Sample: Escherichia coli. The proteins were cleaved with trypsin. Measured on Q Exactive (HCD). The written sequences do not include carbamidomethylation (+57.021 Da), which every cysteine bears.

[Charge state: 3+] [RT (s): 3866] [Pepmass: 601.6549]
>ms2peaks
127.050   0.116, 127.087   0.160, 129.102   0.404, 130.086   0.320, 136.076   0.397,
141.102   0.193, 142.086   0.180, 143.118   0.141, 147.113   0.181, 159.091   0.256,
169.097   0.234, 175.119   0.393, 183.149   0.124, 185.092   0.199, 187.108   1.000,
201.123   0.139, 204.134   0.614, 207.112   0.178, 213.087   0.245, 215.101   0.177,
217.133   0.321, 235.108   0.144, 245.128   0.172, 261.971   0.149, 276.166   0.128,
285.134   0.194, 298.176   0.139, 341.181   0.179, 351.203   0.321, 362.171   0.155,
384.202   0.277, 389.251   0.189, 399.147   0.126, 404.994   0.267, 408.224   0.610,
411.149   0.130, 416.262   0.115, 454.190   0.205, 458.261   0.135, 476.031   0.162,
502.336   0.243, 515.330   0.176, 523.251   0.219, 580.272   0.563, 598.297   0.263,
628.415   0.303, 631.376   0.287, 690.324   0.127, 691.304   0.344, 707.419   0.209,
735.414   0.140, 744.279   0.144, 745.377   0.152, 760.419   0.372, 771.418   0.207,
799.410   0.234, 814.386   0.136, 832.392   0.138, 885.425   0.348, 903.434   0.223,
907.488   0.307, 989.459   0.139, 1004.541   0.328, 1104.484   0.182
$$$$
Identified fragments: y1+ = 175.12 | y2+ = 276.17 | y3+ = 389.25 | y4+ = 502.34 | y5+ = 631.38 | b7-CH4SO+ = 735.41 | y6+ = 760.42 | a7+ = 771.42 | b7+ = 799.41 | y7+ = 907.49 | y8+ = 1004.54
Suggested sequence: GDIM[+15.9949]RPIPFEELLTR (almost certain, 99%)
PTMs: oxidation on M4
Molecular formula: C80H131N21O24S
Calculated mass: 1801.9397 Da
Cleavages seen: 8 of 14
Protein's organism: Escherichia coli
Order not shown by the fragments: G1-I7